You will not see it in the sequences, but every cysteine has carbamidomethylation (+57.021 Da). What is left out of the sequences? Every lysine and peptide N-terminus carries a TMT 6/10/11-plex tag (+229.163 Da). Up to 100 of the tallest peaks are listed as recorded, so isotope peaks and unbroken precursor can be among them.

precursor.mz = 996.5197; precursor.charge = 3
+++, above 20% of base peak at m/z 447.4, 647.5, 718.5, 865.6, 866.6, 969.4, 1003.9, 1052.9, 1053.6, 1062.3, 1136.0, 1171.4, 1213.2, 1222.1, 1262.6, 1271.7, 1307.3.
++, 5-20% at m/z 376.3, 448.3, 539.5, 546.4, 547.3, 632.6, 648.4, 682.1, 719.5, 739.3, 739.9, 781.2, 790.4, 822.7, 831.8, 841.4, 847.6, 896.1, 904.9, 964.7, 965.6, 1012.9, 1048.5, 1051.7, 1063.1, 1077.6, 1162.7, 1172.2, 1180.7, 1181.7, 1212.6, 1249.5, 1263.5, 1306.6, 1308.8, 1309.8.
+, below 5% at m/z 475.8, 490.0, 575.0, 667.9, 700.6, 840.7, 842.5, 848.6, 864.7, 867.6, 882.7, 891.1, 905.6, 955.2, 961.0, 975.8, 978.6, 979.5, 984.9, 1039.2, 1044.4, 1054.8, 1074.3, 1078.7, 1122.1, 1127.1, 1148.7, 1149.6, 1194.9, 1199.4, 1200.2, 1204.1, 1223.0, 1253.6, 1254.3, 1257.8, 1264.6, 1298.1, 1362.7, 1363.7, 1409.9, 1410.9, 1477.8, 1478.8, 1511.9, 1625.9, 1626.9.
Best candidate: TFTFDHVADVDTTQESVFATVAK
Probability correct: 99%
Modifications: only the fixed ones
Error: +1.4 ppm
Backbone bonds with an ion: 18 of 22
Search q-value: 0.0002
Neutral mass: 2986.537 Da
Fragment matches: 1171.4 [b19++]; 1136.0 [b18++]; 865.6 [y6]; 969.4 [b15++]; 447.4 [y2]; 1222.1 [b20++]; 1062.3 [b17++]; 647.5 [y4]; 718.5 [y5]; 1003.9 [b16-H2O++ or b16-NH3++]; 866.6 [y6 isotope]; 1051.7 [y8]; 1012.9 [b16++]; 904.9 [b14++]; 632.6 [b9++]; 1212.6 [b20-H2O++]; 719.5 [y5 isotope]; 546.4 [y3]; 376.3 [y1]; 1180.7 [y9]; 448.3 [y2 isotope]; 964.7 [y7]; 1181.7 [y9 isotope]; 841.4 [b5]; 682.1 [b10++]; 1306.6 [b22++]; 648.4 [y4 isotope]; 847.6 [y6-H2O]; 1308.8 [y10]; 547.3 [y3 isotope]; 1077.6 [b7]; 965.6 [y7 isotope]; 1309.8 [y10 isotope]; 1477.8 [b11]; 842.5 [b5 isotope]; 1362.7 [b10]; 1363.7 [b10 isotope]; 978.6 [b6]; 1148.7 [b8]; 1625.9 [y13]; 1478.8 [b11 isotope]; 1078.7 [b7 isotope]; 1409.9 [y11]; 700.6 [y5-H2O]; 979.5 [b6 isotope]; 1074.3 [y18++]

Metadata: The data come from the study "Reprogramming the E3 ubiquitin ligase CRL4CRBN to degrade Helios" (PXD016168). The sample analysed here came from Homo sapiens. Recorded for this sample: run type: fraction series; strain: Jurkat; material: cells; health: T-cell acute lymphoblastic leukemia cell line; time: 4 hours; tmt channels: vehicle (DMSO) x3, ALV1 1 µM, ALV2 1 µM; fraction: 24. The proteins were cleaved with trypsin. Instrument and fragmentation method: Orbitrap Fusion Lumos, CID. Fragment tolerance: 0.5 m/z.